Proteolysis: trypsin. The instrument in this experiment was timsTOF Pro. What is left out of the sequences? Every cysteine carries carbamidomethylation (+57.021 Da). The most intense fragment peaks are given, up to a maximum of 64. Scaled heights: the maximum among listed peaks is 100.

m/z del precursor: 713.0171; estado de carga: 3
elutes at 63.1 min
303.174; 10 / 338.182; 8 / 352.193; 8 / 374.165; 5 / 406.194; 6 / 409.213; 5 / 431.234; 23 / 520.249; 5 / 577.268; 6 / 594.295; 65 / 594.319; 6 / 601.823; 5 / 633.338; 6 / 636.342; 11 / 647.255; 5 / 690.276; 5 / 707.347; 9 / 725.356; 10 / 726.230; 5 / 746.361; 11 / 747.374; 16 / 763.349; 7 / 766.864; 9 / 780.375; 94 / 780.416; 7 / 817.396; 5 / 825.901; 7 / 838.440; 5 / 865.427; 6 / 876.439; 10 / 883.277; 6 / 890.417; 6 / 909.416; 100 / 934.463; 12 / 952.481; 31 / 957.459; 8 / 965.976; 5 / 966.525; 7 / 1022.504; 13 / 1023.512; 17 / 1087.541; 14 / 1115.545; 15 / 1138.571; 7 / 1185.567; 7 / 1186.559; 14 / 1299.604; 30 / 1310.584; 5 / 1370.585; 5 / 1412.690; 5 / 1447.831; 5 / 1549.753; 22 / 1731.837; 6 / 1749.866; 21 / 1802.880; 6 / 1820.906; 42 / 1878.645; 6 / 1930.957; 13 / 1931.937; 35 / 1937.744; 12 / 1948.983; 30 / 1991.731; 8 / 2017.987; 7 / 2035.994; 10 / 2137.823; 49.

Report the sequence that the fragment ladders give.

The precursor is at m/z 713.0171, its charge is 3+, and its neutral mass is 2136.029 Da.

y series (read from the C-terminus; start 19.018, water plus a proton):
y2 303.174: +284.156 = a gap (could be Q + R, in either order)
y3 431.234: +128.060 = Q
y4 594.295: +163.061 = Y
y5 780.375: +186.080 = W
y6 909.416: +129.041 = E
y7 1022.504: +113.088 = L/I
y8 1185.567: +163.063 = Y
y9 1299.604: +114.037 = N
y10 1412.690: +113.086 = L/I
y11 1549.753: +137.063 = H
y13 1749.866: +200.113 = a gap (could be L/I + S, or T + V, in either order)
y14 1820.906: +71.040 = A
y16 2035.994: +215.088 = a gap (could be N + T, or Q + S, in either order)
Between the last y ion and the whole peptide (MH+): 101.04 = T

Starting from a proton (1.007), the b series reads from the N-terminus:
b(n) 725.356: +724.349 = a gap that this step does not resolve
b(n) 838.440: +113.084 = L/I
b(n) 952.481: +114.041 = N
b(n) 1115.545: +163.064 = Y

Partial sequence: T[gap 215.088]A[gap 200.113]HLNYLEWYQ[gap 284.156]. Read L as L or I.

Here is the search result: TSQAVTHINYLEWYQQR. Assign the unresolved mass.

SQ accounts for the 215.088 gap (calc. 215.091).
VT accounts for the 200.113 gap (calc. 200.116).
QR accounts for the 284.156 gap (calc. 284.160).
Peptide mass: 2136.039 Da (calculated).

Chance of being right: 0.99
Annotation: 303.174 -> y2, 338.182 -> internal VTH, 406.194 -> internal YLE, 431.234 -> y3, 577.268 -> y4-NH3, 594.295 -> y4, 707.347 -> precursor-NH3^3+, 725.356 -> b7, 763.349 -> y5-NH3, 766.864 -> y11-NH3^2+, 780.375 -> y5, 817.396 -> y12-NH3^2+, 825.901 -> y12^2+, 838.440 -> b8, 909.416 -> y6, 934.463 -> b9-H2O, 952.481 -> b9, 965.976 -> y15-H2O^2+, 1022.504 -> y7, 1023.512 -> y7 iso1, 1115.545 -> b10, 1185.567 -> y8, 1299.604 -> y9, 1412.690 -> y10, 1549.753 -> y11, 1731.837 -> y13-H2O, 1749.866 -> y13, 1802.880 -> y14-H2O, 1820.906 -> y14, 1930.957 -> y15-H2O, 1931.937 -> y15-NH3, 2017.987 -> y16-H2O, 2035.994 -> y16